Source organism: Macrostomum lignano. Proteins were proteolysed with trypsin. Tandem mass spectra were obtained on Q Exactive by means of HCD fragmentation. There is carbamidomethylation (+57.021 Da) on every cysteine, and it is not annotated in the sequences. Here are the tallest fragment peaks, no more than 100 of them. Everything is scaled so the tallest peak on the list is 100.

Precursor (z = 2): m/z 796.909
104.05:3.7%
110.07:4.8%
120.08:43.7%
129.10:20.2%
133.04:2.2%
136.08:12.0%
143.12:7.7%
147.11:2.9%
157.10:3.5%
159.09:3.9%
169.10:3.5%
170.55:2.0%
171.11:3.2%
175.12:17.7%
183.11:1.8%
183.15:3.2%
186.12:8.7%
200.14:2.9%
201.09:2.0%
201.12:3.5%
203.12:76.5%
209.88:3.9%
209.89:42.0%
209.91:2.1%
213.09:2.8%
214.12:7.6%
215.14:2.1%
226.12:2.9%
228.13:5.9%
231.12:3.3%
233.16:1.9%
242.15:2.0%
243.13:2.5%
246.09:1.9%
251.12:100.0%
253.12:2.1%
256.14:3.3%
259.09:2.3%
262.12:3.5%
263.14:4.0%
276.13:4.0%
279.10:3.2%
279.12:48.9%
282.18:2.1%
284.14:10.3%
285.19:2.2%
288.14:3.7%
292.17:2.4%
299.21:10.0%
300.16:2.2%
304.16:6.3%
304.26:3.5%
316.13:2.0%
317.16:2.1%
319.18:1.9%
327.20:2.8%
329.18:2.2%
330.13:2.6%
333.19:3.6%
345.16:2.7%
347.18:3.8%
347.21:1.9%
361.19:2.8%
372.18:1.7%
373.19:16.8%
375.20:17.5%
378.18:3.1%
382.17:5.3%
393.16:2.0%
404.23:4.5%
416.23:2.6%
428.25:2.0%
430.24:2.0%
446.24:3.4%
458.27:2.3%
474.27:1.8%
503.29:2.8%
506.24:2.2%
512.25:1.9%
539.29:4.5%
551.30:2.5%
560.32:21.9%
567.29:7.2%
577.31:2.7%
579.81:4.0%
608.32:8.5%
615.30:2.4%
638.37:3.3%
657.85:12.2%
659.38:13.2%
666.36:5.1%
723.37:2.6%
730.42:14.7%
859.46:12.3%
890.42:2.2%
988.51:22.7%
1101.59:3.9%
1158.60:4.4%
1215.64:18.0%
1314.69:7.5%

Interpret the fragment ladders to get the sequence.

The 2+ precursor ion, m/z 796.909, has neutral mass 1591.803 Da.

y series (read from the C-terminus; start 19.018, water plus a proton):
y1 175.12: +156.10 = R
y2 304.16: +129.04 = E
y3 375.20: +71.04 = A
y4 503.29: +128.09 = K
y5 560.32: +57.03 = G
y6 659.38: +99.06 = V
y7 730.42: +71.04 = A
y8 859.46: +129.04 = E
y9 988.51: +129.05 = E
y10 1101.59: +113.08 = L/I
y11 1158.60: +57.01 = G
y12 1215.64: +57.04 = G
y13 1314.69: +99.05 = V
Remainder from the last y ion to MH+: 278.12 = possibly F + M

b ladder, starting at 1.007 for a proton, read from the N-terminus:
b2 279.12: +278.11 = possibly F + M
b3 378.18: +99.06 = V

These steps get as far as {278.11}VGGLEEAVGKAER, leaving the gaps open. Each L may be isoleucine.

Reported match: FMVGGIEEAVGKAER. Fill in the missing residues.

278.11 = FM (calculated 278.109)
Total: 1591.803 Da calculated, 1591.803 Da from the precursor.

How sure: near certain, 99%
Marked peaks:
a2+: 251.12
b2+: 279.12
imm(F): 120.08
y9+: 988.51
y5+: 560.32
internal-VG-CO: 129.10
y12+: 1215.64
y1+: 175.12
y3+: 375.20
y7+: 730.42
y6+: 659.38
y8+: 859.46
y13++: 657.85
internal-GK: 186.12
y12++: 608.32
internal-GI-CO: 143.12
internal-VGG: 214.12
y13+: 1314.69
y2+: 304.16
internal-GGI: 228.13
y11+: 1158.60
y11++: 579.81
y10+: 1101.59
internal-MVG: 288.14
imm(M): 104.05
internal-VG: 157.10
internal-MV: 231.12
internal-GI: 171.11
b3+: 378.18
internal-KA: 200.14
y4+: 503.29
internal-VGGI: 327.20
internal-MVGG: 345.16
y14++: 723.37
internal-EEA: 330.13
y10++: 551.30
internal-IE: 243.13
internal-EE: 259.09
internal-GIE: 300.16
internal-KAE: 329.18
internal-VGK: 285.19
internal-IE-CO: 215.14
internal-EA: 201.09